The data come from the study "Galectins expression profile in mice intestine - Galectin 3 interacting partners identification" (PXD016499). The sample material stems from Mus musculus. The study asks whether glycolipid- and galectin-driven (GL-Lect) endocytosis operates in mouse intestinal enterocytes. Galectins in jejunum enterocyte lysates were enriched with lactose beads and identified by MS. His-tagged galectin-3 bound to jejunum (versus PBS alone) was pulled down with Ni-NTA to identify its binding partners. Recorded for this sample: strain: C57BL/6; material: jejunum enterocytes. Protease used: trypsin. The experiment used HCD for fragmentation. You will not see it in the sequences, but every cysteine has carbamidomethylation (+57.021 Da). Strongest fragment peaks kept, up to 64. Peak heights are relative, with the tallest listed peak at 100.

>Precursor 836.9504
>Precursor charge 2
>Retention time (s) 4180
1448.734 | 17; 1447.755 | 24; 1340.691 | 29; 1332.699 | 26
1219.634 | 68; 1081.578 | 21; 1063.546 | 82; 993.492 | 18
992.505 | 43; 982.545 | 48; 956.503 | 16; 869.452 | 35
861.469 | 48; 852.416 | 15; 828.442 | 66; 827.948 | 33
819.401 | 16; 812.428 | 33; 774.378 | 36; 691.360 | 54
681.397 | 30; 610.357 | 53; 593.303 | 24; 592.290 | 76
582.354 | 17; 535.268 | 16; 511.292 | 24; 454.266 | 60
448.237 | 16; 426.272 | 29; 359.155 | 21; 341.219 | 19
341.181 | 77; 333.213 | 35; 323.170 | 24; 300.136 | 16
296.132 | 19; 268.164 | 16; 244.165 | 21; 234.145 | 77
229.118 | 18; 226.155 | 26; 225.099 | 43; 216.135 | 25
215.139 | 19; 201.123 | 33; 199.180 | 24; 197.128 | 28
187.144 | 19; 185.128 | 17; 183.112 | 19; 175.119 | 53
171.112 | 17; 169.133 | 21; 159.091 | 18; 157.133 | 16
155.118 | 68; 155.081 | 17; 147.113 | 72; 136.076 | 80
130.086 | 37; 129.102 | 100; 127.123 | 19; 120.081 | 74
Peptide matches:
  [Delta:H(2)C(2)]-KADIGVAMGIVGSDVSK, 0.85
Modifications: an acetaldehyde adduct on the N-terminus
Precursor error: -0.2 ppm
Explained intensity: 70%
Bonds covered: 16 of 16
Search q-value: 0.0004
Source protein: Sodium/potassium-transporting ATPase subunit alpha-1 (Atp1a1, Q8VDN2)
Measured neutral mass: 1671.886 Da
Stretches of unproven order: none
Assignments: 127.123 is a1+ | 129.102 is y1-H2O+ | 130.086 is y1-NH3+ | 147.113 is y1+ | 155.118 is b1+ | 171.112 is int. IG | 201.123 is int. DI-CO | 216.135 is y2-H2O+ | 226.155 is b2+ | 229.118 is int. DI | 234.145 is y2+ | 323.170 is b3-H2O+ | 333.213 is y3+ | 341.181 is b3+ | 341.219 is int. IGVA | 359.155 is int. VGSD | 426.272 is a4+ | 448.237 is y4+ | 454.266 is b4+ | 511.292 is b5+ | 535.268 is y5+ | 592.290 is y6+ | 610.357 is b6+ | 681.397 is b7+ | 691.360 is y7+ | 812.428 is b8+ | 827.948 is p-H2O++ | 828.442 is p-NH3++ | 852.416 is b9-NH3+ | 861.469 is y9+ | 869.452 is b9+ | 982.545 is b10+ | 992.505 is y10+ | 1063.546 is y11+ | 1219.634 is y13+ | 1332.699 is y14+ | 1340.691 is b14+ | 1447.755 is y15+